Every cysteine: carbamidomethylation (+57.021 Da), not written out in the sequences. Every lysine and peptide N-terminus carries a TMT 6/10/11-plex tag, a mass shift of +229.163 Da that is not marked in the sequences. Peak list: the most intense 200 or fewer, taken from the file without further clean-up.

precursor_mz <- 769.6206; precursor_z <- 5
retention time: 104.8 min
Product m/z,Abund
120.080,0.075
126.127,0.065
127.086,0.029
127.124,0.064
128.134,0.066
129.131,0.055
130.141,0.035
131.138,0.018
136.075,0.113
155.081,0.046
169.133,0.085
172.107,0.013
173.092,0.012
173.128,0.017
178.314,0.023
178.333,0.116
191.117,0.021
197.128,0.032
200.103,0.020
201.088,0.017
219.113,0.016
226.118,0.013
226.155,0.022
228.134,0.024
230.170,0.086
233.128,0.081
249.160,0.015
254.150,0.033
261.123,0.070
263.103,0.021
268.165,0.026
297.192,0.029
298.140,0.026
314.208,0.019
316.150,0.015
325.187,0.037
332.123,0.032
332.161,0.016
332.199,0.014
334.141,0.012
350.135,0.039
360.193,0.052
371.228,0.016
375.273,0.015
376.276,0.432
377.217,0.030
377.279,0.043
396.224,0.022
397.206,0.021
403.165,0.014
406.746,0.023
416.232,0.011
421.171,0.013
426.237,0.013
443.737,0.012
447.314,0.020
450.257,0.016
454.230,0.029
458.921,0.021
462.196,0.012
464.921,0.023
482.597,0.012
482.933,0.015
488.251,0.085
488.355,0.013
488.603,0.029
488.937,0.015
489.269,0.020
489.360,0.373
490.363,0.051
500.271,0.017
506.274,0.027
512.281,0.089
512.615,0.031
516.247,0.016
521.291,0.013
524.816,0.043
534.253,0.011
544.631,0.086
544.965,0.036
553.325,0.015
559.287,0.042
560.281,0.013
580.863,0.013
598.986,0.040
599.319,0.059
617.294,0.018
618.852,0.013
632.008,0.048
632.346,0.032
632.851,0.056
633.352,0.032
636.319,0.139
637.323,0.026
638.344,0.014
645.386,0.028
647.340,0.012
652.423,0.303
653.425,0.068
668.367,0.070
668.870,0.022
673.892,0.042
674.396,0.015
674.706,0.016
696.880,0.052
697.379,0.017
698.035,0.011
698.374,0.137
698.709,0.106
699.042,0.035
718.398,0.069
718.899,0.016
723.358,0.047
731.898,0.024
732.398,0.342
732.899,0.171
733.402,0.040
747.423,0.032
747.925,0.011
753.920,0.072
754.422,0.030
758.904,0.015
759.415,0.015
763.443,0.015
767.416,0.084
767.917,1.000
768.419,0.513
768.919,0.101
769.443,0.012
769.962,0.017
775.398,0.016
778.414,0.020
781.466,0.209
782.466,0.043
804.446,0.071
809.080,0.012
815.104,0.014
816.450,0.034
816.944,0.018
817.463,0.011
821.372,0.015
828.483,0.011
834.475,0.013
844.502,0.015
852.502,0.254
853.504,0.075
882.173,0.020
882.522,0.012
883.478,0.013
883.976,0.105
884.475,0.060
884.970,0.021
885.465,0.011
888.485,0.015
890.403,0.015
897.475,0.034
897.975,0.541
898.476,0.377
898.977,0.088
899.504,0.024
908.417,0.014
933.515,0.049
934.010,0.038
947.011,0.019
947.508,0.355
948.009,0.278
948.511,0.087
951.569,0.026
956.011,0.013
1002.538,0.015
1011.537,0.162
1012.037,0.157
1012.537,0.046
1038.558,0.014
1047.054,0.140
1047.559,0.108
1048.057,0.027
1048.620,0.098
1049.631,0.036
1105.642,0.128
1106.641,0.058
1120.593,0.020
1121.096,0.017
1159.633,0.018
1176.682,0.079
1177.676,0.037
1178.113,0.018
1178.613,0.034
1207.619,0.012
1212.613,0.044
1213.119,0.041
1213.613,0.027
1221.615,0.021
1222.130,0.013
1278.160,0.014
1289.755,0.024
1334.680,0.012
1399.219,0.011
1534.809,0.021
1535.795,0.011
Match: GYADSPSKAGAAPYVQAFDSLLAGPVAEYLK [0.99]
Molecular formula: C169[13C]12H278N37[15N]3O51 | Precursor error: -1.0 ppm | Matched intensity: 77% | Backbone bonds with an ion: 27 of 30 | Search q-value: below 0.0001 | Taxon: Homo sapiens | Measured neutral mass: 3843.067 Da | Residues the ladder does not order: G1-Y2, P6-K8
Labelled peaks: 376.276 (y(1)) | 489.360 (y(2)) | 652.423 (y(3)) | 781.466 (y(4)) | 852.502 (y(5)) | 951.569 (y(6)) | 1048.620 (y(7)) | 524.816 (y(7)^2) | 1105.642 (y(8)) | 553.325 (y(8)^2) | 1176.682 (y(9)) | 1289.755 (y(10)) | 645.386 (y(10)^2) | 450.257 (b(2)) | 521.291 (b(3)) | 636.319 (b(4)) | 723.358 (b(5)) | 632.851 (b(8)^2) | 668.367 (b(9)^2) | 696.880 (b(10)^2) | 732.398 (b(11)^2) | 767.917 (b(12)^2) | 816.450 (b(13)^2) | 897.975 (b(14)^2) | 947.508 (b(15)^2) | 1011.537 (b(16)^2) | 1047.054 (b(17)^2) | 1120.593 (b(18)^2) | 1178.113 (b(19)^2) | 1221.615 (b(20)^2) | 1278.160 (b(21)^2) | 1002.538 (b(16)-18^2) | 1212.613 (b(20)-18^2) | 127.086 (GP-28 internal) | 155.081 (GP internal) | 169.133 (PV-28 internal) | 172.107 (QA-28 internal) | 173.092 (AE-28 internal) | 191.117 (AF-28 internal) | 197.128 (PV internal) | 200.103 (QA internal) | 201.088 (AE internal) | 219.113 (AF internal) | 226.118 (AGP internal) | 228.134 (VQ internal) | 233.128 (PY-28 internal) | 254.150 (GPV internal) | 261.123 (PY internal) | 263.103 (FD internal) | 268.165 (PVA internal) | 298.140 (DSL-18 internal) | 314.208 (SLL internal) | 316.150 (DSL internal) | 325.187 (AGPV internal) | 332.161 (APY internal) | 334.141 (AFD internal) | 350.135 (YAD internal) | 360.193 (PYV internal) | 397.206 (PVAE internal) | 421.171 (AFDS internal) | 462.196 (QAFD internal) | 488.251 (PYVQ internal) | 559.287 (PYVQA internal) | 120.080 (Imm-F) | 136.075 (Imm-Y) | 230.170 (whole tag) | 126.127 (reporter ion) | 127.124 (reporter ion) | 128.134 (reporter ion) | 129.131 (reporter ion) | 130.141 (reporter ion) | 131.138 (reporter ion) | 377.279 (y(1) M+1) | 490.363 (y(2) M+1) | 633.352 (b(8)^2 M+1) | 637.323 (b(4) M+1) | 653.425 (y(3) M+1) | 668.870 (b(9)^2 M+1) | 697.379 (b(10)^2 M+1) | 732.899 (b(11)^2 M+1) | 733.402 (b(11)^2 M+2) | 768.419 (b(12)^2 M+1) | 768.919 (b(12)^2 M+2) | 782.466 (y(4) M+1) | 853.504 (y(5) M+1) | 898.476 (b(14)^2 M+1) | 898.977 (b(14)^2 M+2) | 948.009 (b(15)^2 M+1) | 948.511 (b(15)^2 M+2) | 1012.037 (b(16)^2 M+1) | 1012.537 (b(16)^2 M+2) | 1047.559 (b(17)^2 M+1) | 1048.057 (b(17)^2 M+2) | 1049.631 (y(7) M+1) | 1106.641 (y(8) M+1) | 1121.096 (b(18)^2 M+1) | 1177.676 (y(9) M+1) | 1178.613 (b(19)^2 M+1) | 1213.119 (b(20)-18^2 M+1) | 1213.613 (b(20)-18^2 M+2)

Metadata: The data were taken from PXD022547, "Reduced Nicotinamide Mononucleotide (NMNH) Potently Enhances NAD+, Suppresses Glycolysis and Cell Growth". Sampled organism(s): Homo sapiens. Recorded for this sample: material: cultured cells. The protease here was trypsin. Setup: Orbitrap Fusion Lumos, HCD.